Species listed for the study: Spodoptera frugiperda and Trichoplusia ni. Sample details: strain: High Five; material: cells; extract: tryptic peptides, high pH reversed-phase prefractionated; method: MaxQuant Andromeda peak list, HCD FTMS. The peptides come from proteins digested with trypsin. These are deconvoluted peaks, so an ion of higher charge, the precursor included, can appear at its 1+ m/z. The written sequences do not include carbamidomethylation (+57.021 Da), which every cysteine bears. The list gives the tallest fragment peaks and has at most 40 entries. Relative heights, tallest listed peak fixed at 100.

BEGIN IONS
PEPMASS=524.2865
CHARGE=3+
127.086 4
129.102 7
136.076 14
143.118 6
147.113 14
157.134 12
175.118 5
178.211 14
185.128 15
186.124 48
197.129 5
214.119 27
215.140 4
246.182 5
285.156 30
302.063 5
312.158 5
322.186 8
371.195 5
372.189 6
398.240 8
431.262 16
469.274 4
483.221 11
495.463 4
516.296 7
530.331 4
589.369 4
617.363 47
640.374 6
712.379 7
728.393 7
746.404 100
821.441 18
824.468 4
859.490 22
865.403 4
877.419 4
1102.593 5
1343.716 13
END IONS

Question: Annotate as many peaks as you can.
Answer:
y1-H2O: 129.102
y1: 147.113
int. AL-CO: 157.134
int. AL: 185.128
a2: 186.124
b2: 214.119
y2: 246.182
b3: 285.156
int. QIE: 371.195
int. SVNA: 372.189
b4: 398.240
y4: 431.262
b5: 469.274
y5: 530.331
y6: 617.363
y7-H2O: 728.393
y7: 746.404
y8: 859.490

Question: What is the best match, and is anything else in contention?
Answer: NVALADQIESVNAVK [0.99]

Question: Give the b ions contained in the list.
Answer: b2, b3, b4 and b5.

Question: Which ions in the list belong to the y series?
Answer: y1, y2, y4, y5, y6, y7 and y8.

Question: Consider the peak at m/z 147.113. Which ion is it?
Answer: m/z 147.113 is assigned as y1, that is, the last residue (K), charge 1+.

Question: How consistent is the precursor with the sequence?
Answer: Calculation gives m/z 524.2860, hence an error of +0.9 ppm.